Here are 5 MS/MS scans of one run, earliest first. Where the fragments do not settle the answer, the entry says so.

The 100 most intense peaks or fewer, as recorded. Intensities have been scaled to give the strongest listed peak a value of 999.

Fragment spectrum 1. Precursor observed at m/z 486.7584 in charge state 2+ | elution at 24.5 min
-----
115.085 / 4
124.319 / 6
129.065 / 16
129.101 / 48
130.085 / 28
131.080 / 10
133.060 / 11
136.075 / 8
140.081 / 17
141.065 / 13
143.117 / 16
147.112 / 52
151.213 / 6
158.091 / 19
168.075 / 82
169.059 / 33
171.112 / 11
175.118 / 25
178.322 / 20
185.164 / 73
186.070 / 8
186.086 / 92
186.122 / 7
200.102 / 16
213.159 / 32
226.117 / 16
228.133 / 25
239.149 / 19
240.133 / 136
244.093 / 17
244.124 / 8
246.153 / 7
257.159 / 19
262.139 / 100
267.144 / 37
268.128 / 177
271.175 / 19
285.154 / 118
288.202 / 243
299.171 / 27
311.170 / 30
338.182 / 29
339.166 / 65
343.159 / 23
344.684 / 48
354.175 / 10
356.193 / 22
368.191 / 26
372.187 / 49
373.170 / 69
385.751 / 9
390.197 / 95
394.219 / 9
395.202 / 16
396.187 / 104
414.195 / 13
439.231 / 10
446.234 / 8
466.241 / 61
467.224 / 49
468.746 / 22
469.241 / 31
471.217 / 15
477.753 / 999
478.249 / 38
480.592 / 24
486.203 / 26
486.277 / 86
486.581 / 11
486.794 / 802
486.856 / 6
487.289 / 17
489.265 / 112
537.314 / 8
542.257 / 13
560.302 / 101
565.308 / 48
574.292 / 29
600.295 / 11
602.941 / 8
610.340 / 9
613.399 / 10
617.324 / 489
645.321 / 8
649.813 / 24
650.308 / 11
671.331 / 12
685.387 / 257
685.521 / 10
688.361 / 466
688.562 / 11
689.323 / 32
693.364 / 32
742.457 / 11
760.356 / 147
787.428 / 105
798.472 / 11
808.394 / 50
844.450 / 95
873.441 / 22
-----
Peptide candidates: {"QGVAGAVQDK": 0.99}
Interpreted peaks: 129.065 (internal-AG), 129.101 (y1-H2O), 130.085 (y1-NH3), 143.117 (internal-VA-CO), 147.112 (y1), 158.091 (a2), 168.075 (b2-H2O), 169.059 (b2-NH3), 171.112 (internal-VA), 186.086 (b2), 200.102 (internal-AGA), 228.133 (internal-VQ), 244.093 (internal-QD), 257.159 (a3), 262.139 (y2), 267.144 (b3-H2O), 268.128 (b3-NH3), 285.154 (b3), 299.171 (internal-AVQ), 338.182 (b4-H2O), 339.166 (b4-NH3), 343.159 (internal-VQD), 344.684 (y7(2+)), 356.193 (b4), 372.187 (y3-H2O), 373.170 (y3-NH3), 390.197 (y3), 394.219 (y8(2+)), 395.202 (b5-H2O), 396.187 (b5-NH3), 414.195 (internal-AVQD), 466.241 (b6-H2O), 467.224 (b6-NH3), 477.753 (p-H2O(2+)), 489.265 (y4), 560.302 (y5), 565.308 (b7-H2O), 600.295 (y6-NH3), 617.324 (y6), 671.331 (y7-NH3), 688.361 (y7), 693.364 (b8-H2O), 787.428 (y8), 808.394 (b9-H2O), 844.450 (y9)

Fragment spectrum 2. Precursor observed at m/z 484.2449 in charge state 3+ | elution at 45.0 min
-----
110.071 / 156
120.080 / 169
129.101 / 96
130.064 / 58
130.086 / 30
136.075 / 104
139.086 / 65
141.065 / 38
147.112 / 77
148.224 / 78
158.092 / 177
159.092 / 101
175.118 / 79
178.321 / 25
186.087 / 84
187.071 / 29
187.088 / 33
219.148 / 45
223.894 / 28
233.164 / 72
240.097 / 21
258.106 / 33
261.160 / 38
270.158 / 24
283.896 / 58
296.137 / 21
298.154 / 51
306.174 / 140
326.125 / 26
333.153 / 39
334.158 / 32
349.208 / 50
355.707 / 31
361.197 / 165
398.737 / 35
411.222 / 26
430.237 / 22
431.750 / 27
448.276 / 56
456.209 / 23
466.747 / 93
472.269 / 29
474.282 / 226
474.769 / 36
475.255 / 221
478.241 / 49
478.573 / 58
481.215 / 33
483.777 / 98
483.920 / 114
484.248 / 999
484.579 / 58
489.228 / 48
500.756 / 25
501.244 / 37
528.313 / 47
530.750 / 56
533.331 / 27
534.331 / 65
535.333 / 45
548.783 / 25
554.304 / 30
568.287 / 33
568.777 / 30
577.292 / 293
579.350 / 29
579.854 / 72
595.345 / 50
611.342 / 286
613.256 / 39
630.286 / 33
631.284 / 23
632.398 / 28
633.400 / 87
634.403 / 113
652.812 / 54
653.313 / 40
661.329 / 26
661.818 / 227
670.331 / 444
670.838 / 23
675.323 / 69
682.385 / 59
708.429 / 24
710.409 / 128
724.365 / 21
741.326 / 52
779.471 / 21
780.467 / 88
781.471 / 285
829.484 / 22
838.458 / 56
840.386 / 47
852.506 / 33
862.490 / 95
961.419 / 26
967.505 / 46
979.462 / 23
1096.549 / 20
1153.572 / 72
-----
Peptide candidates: unknown

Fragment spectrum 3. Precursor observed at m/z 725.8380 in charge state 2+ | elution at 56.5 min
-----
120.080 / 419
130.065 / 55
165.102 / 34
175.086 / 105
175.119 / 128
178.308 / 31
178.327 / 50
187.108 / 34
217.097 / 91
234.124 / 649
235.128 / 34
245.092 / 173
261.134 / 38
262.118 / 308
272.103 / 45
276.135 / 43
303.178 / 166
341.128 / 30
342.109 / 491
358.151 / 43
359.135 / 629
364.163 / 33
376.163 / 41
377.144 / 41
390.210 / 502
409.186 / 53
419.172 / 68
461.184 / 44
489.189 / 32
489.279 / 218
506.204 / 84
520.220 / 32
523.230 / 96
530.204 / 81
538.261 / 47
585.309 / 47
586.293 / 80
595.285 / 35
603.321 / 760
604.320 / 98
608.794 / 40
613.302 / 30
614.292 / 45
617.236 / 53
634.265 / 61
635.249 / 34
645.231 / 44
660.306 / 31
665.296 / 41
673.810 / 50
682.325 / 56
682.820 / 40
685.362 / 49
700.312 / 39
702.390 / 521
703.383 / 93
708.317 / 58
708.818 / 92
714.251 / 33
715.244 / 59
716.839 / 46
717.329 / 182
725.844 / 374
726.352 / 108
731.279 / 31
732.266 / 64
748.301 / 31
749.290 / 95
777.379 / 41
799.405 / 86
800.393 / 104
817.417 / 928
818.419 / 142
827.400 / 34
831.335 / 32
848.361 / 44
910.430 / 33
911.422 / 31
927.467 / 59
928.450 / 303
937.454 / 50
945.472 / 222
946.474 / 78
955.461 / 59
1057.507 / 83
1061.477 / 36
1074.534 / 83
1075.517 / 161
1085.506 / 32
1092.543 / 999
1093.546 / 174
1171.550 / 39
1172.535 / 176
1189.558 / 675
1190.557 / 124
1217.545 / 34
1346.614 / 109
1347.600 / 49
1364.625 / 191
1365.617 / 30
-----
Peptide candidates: {"NFN(-nh3)FQDVNVSGAR": 0.50, "NFNFQ(-nh3)DVNVSGAR": 0.25}
Interpreted peaks, taking the likeliest candidate: 120.080 (imm. F), 175.119 (y1), 187.108 (internal-VS), 234.124 (a2), 235.128 (a2 iso1), 245.092 (b2-NH3), 262.118 (b2), 276.135 (internal-FQ), 303.178 (y3), 341.128 (b3-H2O), 342.109 (b3-NH3), 359.135 (b3), 390.210 (y4), 489.279 (y5), 506.204 (b4), 520.220 (internal-FN(-nh3)FQ), 538.261 (y10-NH3(2+)), 585.309 (y6-H2O), 586.293 (y6-NH3), 595.285 (y11(2+)), 603.321 (y6), 604.320 (y6 iso1), 617.236 (b5-NH3), 634.265 (b5), 660.306 (y12-NH3(2+)), 685.362 (y7-NH3), 702.390 (y7), 716.839 (p-H2O(2+)), 717.329 (p-NH3(2+)), 725.844 (p(2+)), 726.352 (p(2+) iso1), 731.279 (b6-H2O), 732.266 (b6-NH3), 749.290 (b6), 799.405 (y8-H2O), 800.393 (y8-NH3), 817.417 (y8), 818.419 (y8 iso1), 831.335 (b7-NH3), 848.361 (b7), 927.467 (y9-H2O), 928.450 (y9-NH3), 945.472 (y9), 946.474 (y9 iso1), 1061.477 (b9), 1074.534 (y10-H2O), 1075.517 (y10-NH3), 1092.543 (y10), 1093.546 (y10 iso1), 1171.550 (y11-H2O), 1172.535 (y11-NH3), 1189.558 (y11), 1190.557 (y11 iso1)

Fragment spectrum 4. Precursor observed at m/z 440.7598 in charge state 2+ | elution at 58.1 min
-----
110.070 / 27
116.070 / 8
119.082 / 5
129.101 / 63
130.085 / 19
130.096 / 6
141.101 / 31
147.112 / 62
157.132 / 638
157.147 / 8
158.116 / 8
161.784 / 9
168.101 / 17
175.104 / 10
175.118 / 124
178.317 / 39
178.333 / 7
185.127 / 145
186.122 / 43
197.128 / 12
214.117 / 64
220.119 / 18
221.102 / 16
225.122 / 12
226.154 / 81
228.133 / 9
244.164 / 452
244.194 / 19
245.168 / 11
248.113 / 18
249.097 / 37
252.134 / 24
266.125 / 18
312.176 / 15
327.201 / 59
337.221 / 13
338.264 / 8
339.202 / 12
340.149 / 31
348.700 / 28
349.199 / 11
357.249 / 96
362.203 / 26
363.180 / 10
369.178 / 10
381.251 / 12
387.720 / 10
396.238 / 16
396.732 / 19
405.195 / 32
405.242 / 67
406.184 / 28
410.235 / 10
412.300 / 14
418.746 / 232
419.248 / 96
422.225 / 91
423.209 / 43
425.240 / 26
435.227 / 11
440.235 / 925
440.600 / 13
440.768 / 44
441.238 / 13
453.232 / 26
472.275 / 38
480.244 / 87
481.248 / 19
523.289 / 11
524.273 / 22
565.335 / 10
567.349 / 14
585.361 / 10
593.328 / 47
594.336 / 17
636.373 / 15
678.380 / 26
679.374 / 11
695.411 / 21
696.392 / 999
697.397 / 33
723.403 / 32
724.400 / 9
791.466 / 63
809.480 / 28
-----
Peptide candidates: {"ALQ(-nh3)LDLPK": 0.75}
Interpreted peaks: 129.101 (y1-H2O), 130.085 (y1-NH3), 147.112 (y1), 157.132 (a2), 185.127 (b2), 197.128 (internal-LQ(-nh3)-CO), 225.122 (internal-LQ(-nh3)), 226.154 (y2-H2O), 244.164 (y2), 245.168 (y2 iso1), 340.149 (internal-Q(-nh3)LD), 348.700 (y6(2+)), 349.199 (y6(2+) iso1), 357.249 (y3), 396.238 (y7-H2O(2+)), 396.732 (y7-NH3(2+)), 405.242 (y7(2+)), 453.232 (internal-LQ(-nh3)LD), 472.275 (y4), 524.273 (b5), 567.349 (y5-H2O), 585.361 (y5), 678.380 (y6-H2O), 679.374 (y6-NH3), 696.392 (y6), 697.397 (y6 iso1), 791.466 (y7-H2O), 809.480 (y7)

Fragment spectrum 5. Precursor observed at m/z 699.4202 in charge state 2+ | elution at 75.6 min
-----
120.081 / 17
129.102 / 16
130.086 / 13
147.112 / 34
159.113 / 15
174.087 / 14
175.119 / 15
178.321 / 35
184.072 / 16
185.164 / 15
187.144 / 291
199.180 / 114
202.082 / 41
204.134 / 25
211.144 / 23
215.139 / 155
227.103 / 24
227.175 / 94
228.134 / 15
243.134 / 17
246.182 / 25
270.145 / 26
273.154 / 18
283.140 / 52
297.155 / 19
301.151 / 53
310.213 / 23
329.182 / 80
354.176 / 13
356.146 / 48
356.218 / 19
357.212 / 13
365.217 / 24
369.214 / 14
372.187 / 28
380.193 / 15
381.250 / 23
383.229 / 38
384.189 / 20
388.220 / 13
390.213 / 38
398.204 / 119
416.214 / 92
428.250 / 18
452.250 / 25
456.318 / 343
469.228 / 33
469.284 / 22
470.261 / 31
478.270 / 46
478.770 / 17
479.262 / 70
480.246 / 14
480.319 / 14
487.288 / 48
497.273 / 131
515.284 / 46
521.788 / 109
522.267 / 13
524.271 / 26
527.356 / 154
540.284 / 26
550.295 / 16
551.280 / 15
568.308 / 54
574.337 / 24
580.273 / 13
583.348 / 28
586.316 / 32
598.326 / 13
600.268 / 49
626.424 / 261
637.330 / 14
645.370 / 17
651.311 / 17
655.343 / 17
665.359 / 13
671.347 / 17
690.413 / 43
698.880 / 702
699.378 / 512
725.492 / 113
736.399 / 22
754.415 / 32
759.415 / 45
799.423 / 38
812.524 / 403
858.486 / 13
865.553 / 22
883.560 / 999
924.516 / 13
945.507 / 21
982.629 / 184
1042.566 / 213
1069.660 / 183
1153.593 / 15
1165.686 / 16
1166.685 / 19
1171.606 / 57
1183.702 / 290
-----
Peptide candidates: {"TLNSVASVVAPLVK": 0.99}
Interpreted peaks: 129.102 (y1-H2O), 130.086 (y1-NH3), 147.112 (y1), 174.087 (internal-NS-CO), 184.072 (internal-NS-H2O), 187.144 (a2), 202.082 (internal-NS), 211.144 (internal-PL), 215.139 (b2), 228.134 (internal-LN), 246.182 (y2), 283.140 (internal-NSV-H2O), 301.151 (internal-NSV), 310.213 (internal-PLV), 329.182 (b3), 357.212 (internal-VASV), 372.187 (internal-NSVA), 381.250 (internal-VAPL), 388.220 (a4), 398.204 (b4-H2O), 416.214 (b4), 456.318 (y4), 487.288 (a5), 497.273 (b5-H2O), 515.284 (b5), 527.356 (y5), 568.308 (b6-H2O), 583.348 (y12-H2O(2+)), 586.316 (b6), 626.424 (y6), 655.343 (b7-H2O), 690.413 (p-H2O(2+)), 725.492 (y7), 754.415 (b8-H2O), 812.524 (y8), 865.553 (y9-H2O), 883.560 (y9), 924.516 (b10-H2O), 982.629 (y10), 1069.660 (y11), 1165.686 (y12-H2O), 1166.685 (y12-NH3), 1183.702 (y12)

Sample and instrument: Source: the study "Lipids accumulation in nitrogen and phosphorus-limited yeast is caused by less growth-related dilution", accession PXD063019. The study's record names Yarrowia lipolytica and Rhodotorula toruloides. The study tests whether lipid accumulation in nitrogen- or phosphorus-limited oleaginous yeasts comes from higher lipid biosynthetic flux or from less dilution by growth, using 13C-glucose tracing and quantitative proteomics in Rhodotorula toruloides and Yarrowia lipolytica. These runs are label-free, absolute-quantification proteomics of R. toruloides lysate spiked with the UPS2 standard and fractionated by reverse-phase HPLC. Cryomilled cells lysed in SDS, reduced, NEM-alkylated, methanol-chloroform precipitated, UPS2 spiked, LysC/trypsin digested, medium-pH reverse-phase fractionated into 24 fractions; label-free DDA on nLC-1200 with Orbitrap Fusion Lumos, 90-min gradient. Experimental condition: strain: IFO0880; material: cells; method: label-free data-dependent acquisition, Orbitrap Fusion Lumos. Enzymatic digestion was performed using trypsin. MS2 fragmentation method: HCD.